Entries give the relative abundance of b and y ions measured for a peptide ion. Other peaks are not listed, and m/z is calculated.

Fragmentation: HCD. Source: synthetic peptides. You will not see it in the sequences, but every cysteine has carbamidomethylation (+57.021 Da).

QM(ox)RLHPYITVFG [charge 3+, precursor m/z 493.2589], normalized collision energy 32
- 223.108|82% [y2]
- 341.676|17% [b5²⁺]
- 390.203|21% [b6²⁺]
- 471.734|93% [b7²⁺]
- 528.276|61% [b8²⁺]
- 545.286|6% [b4]
- 578.800|35% [b9²⁺]
- 628.334|3% [b10²⁺]
- 682.345|100% [b5]
- 779.398|1% [b6]
- 942.461|5% [b7]

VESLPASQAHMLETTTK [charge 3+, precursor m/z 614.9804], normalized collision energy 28
- 147.113|1% [y1]
- 229.118|21% [b2]
- 248.160|2% [y2]
- 316.150|12% [b3]
- 349.208|1% [y3]
- 429.234|1% [b4]
- 450.256|3% [y4]
- 480.745|1% [y8²⁺]
- 516.263|1% [y9²⁺]
- 579.298|2% [y5]
- 580.292|1% [y10²⁺]
- 623.808|7% [y11²⁺]
- 659.327|4% [y12²⁺]
- 692.383|2% [y6]
- 707.853|100% [y13²⁺]
- 764.395|7% [y14²⁺]
- 807.911|28% [y15²⁺]
- 823.423|3% [y7]
- 872.433|6% [y16²⁺]
- 960.482|5% [y8]
- 1031.519|3% [y9]
- 1159.578|1% [y10]
- 1246.610|2% [y11]
- 1317.647|1% [y12]
- 1414.699|2% [y13]

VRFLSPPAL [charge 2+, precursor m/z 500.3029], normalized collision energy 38
- 132.102|16% [y1]
- 203.139|2% [y2]
- 256.177|7% [b2]
- 300.192|17% [y3]
- 302.184|6% [b5²⁺]
- 350.711|19% [b6²⁺]
- 397.245|23% [y4]
- 399.237|3% [b7²⁺]
- 403.245|5% [b3]
- 516.329|9% [b4]
- 603.361|100% [b5]
- 700.414|3% [b6]
- 797.467|1% [b7]
- 868.504|14% [b8]

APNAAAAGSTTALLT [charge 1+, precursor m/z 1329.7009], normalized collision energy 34
- 169.097|6% [b2]
- 233.150|2% [y2]
- 283.140|93% [b3]
- 354.177|100% [b4]
- 425.214|93% [b5]
- 496.251|86% [b6]
- 567.289|34% [b7]
- 624.310|16% [b8]
- 711.342|9% [b9]
- 812.390|3% [b10]
- 913.437|8% [b11]
- 984.474|5% [b12]
- 1097.559|4% [b13]

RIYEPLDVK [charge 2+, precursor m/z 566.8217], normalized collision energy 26
- 147.113|21% [y1]
- 246.181|69% [y2]
- 270.192|1% [b2]
- 281.653|1% [b4²⁺]
- 330.179|2% [b5²⁺]
- 361.208|5% [y3]
- 386.721|1% [b6²⁺]
- 433.256|2% [b3]
- 444.235|3% [b7²⁺]
- 474.292|1% [y4]
- 493.769|1% [b8²⁺]
- 562.298|22% [b4]
- 571.345|9% [y5]
- 659.351|2% [b5]
- 700.388|1% [y6]
- 772.435|8% [b6]
- 863.451|1% [y7]
- 887.462|100% [b7]
- 976.535|2% [y8]
- 986.531|19% [b8]

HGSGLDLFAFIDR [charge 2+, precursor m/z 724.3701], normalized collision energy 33
- 175.119|41% [y1]
- 195.088|100% [b2]
- 282.120|13% [b3]
- 290.146|5% [y2]
- 339.141|7% [b4]
- 340.672|1% [b7²⁺]
- 403.230|4% [y3]
- 414.206|2% [b8²⁺]
- 449.725|2% [b9²⁺]
- 452.225|13% [b5]
- 523.259|1% [b10²⁺]
- 550.298|9% [y4]
- 567.252|19% [b6]
- 621.336|15% [y5]
- 655.841|1% [y12²⁺]
- 680.336|8% [b7]
- 768.404|19% [y6]
- 827.405|5% [b8]
- 881.488|33% [y7]
- 898.442|6% [b9]
- 996.515|21% [y8]
- 1045.510|4% [b10]
- 1109.599|6% [y9]
- 1158.594|1% [b11]
- 1166.620|20% [y10]
- 1253.652|42% [y11]
- 1273.621|4% [b12]
- 1310.674|61% [y12]

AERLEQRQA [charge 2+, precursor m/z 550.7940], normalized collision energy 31
- 201.087|20% [b2]
- 357.188|16% [b3]
- 374.215|5% [y3]
- 442.241|57% [b7²⁺]
- 450.754|36% [y7²⁺]
- 470.272|7% [b4]
- 502.273|35% [y4]
- 506.270|11% [b8²⁺]
- 515.275|100% [y8²⁺]
- 599.315|40% [b5]
- 631.316|21% [y5]
- 727.373|15% [b6]
- 744.400|29% [y6]
- 883.474|13% [b7]

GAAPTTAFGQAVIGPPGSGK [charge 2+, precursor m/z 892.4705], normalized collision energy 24
- 129.066|1% [b2]
- 147.113|2% [y1]
- 200.103|2% [b3]
- 204.134|4% [y2]
- 291.166|3% [y3]
- 297.156|3% [b4]
- 348.188|2% [y4]
- 398.203|5% [b5]
- 445.241|9% [y5]
- 499.251|10% [b6]
- 542.293|59% [y6]
- 570.288|19% [b7]
- 599.315|100% [y7]
- 712.399|44% [y8]
- 717.357|15% [b8]
- 774.378|9% [b9]
- 792.923|71% [y17²⁺]
- 811.467|18% [y9]
- 828.441|11% [y18²⁺]
- 882.504|19% [y10]
- 902.437|8% [b10]
- 973.474|6% [b11]
- 1010.563|9% [y11]
- 1067.584|42% [y12]
- 1072.542|16% [b12]
- 1185.626|17% [b13]
- 1214.653|39% [y13]
- 1242.648|9% [b14]
- 1285.690|18% [y14]
- 1386.738|11% [y15]
- 1487.785|3% [y16]

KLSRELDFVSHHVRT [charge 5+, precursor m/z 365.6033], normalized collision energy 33
- 217.122|1% [y5³⁺]
- 242.186|2% [b2]
- 243.163|2% [b4²⁺]
- 246.133|1% [y6³⁺]
- 256.651|15% [y4²⁺]
- 276.167|12% [y2]
- 279.156|1% [y7³⁺]
- 307.685|10% [b5²⁺]
- 325.180|47% [y5²⁺]
- 328.179|1% [y8³⁺]
- 364.227|14% [b6²⁺]
- 368.696|91% [y6²⁺]
- 375.235|31% [y3]
- 404.216|2% [y10³⁺]
- 418.230|22% [y7²⁺]
- 421.740|49% [b7²⁺]
- 485.319|1% [b4]
- 491.764|3% [y8²⁺]
- 495.274|14% [b8²⁺]
- 512.294|100% [y4]
- 528.274|1% [y13³⁺]
- 614.362|2% [b5]
- 649.353|5% [y5]
- 727.446|1% [b6]
- 736.385|6% [y6]
- 835.453|1% [y7]
- 842.473|11% [b7]

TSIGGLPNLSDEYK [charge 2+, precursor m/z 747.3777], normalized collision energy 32
- 147.113|20% [y1]
- 189.087|20% [b2]
- 302.171|4% [b3]
- 310.176|11% [y2]
- 416.214|7% [b5]
- 439.219|5% [y3]
- 483.232|12% [y8²⁺]
- 529.298|4% [b6]
- 554.246|9% [y4]
- 641.278|13% [y5]
- 653.338|4% [y12²⁺]
- 754.362|12% [y6]
- 965.457|100% [y8]
- 1078.542|6% [y9]
- 1135.563|13% [y10]
- 1192.584|36% [y11]
- 1305.668|6% [y12]

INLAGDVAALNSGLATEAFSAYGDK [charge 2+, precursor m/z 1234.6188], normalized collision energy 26
- 228.134|35% [b2]
- 319.161|32% [y3]
- 341.218|33% [b3]
- 412.255|17% [b4]
- 469.277|6% [b5]
- 482.225|37% [y4]
- 553.262|29% [y5]
- 584.304|24% [b6]
- 640.294|38% [y6]
- 683.372|25% [b7]
- 754.409|25% [b8]
- 787.362|32% [y7]
- 825.446|44% [b9]
- 858.399|36% [y8]
- 938.531|30% [b10]
- 987.442|21% [y9]
- 1052.573|12% [b11]
- 1064.513|4% [y22²⁺]
- 1088.490|51% [y10]
- 1139.605|11% [b12]
- 1159.527|55% [y11]
- 1272.611|14% [y12]
- 1309.711|7% [b14]
- 1329.632|54% [y13]
- 1380.748|7% [b15]
- 1416.664|52% [y14]
- 1530.707|100% [y15]
- 1610.838|5% [b17]
- 1643.791|56% [y16]
- 1714.828|63% [y17]
- 1785.865|67% [y18]
- 1884.934|16% [y19]